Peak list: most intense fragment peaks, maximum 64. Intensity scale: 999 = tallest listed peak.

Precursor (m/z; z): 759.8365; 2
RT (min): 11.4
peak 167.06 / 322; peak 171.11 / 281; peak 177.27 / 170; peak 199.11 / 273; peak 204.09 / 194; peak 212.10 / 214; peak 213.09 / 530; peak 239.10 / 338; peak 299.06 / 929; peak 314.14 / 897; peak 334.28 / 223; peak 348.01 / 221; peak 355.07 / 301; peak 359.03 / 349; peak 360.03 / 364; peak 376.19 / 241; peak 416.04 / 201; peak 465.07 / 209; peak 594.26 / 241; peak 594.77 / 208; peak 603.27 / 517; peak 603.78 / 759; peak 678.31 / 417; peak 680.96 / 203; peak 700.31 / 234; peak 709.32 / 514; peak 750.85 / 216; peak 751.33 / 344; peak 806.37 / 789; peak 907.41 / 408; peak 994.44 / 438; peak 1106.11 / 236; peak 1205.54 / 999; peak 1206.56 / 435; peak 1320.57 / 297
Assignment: TPDPNSTGASGSAGGDK
Match probability: 99%
Modifications: none
Chemical formula: C59H95N19O28
Calculated monoisotopic mass: 1517.6594 Da
Precursor error: -0.6 ppm
Matched intensity: 64%
Backbone bonds with an ion: 8 of 16
Observed mass: 1517.658 Da
Stretches of unproven order: P4-N5, G8-A9, S10-A13, G14-K17
Peaks accounted for:
1205.54 y14
314.14 b3
806.37 y10
603.78 y14²⁺+i
213.09 internal PD
603.27 y14²⁺
709.32 y16²⁺
994.44 y12
678.31 y8
907.41 y11
751.33 prec-NH3²⁺
1320.57 y15
171.11 a2
199.11 b2
594.26 b6-H2O
376.19 y4
700.31 y16-H2O²⁺
750.85 prec-H2O²⁺
212.10 internal PN

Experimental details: Source organism: Nicotiana benthamiana. Sample details: material: leaf; treatment: biotin labelling; time: 2 h; extract: streptavidin enrichment of biotinylated proteins. enzyme=trypsin. How were the spectra acquired? On Q Exactive, using HCD.